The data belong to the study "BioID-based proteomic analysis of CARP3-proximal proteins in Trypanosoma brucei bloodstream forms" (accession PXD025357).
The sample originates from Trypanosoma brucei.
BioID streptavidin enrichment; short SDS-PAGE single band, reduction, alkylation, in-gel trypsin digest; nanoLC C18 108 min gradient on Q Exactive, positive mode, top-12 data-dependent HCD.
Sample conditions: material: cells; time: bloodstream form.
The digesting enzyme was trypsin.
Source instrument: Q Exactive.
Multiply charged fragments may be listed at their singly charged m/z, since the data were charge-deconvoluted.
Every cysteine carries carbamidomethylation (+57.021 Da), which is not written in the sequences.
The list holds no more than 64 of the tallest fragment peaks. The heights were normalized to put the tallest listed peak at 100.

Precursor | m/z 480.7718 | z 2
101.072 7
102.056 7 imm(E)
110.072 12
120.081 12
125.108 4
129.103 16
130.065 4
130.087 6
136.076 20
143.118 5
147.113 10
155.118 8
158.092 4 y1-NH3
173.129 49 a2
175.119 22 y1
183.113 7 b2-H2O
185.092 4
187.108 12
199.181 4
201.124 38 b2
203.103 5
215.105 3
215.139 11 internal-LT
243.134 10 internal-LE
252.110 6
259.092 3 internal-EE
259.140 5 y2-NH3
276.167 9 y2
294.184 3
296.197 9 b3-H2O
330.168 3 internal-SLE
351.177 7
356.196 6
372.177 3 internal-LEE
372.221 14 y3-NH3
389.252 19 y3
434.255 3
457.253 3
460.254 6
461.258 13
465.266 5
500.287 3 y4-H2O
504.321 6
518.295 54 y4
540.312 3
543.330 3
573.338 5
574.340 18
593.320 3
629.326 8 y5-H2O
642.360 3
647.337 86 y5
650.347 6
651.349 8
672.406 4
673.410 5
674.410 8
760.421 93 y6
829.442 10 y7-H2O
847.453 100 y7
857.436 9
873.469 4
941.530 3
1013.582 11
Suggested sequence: LSLEELTR
Confidence: firm, 99%
Calculated mass: 959.5288 Da
Mass error: +0.3 ppm
Explained intensity: 67%
Backbone bonds with an ion: 7 of 7
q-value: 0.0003
Species: Trypanosoma brucei
Observed mass: 959.529 Da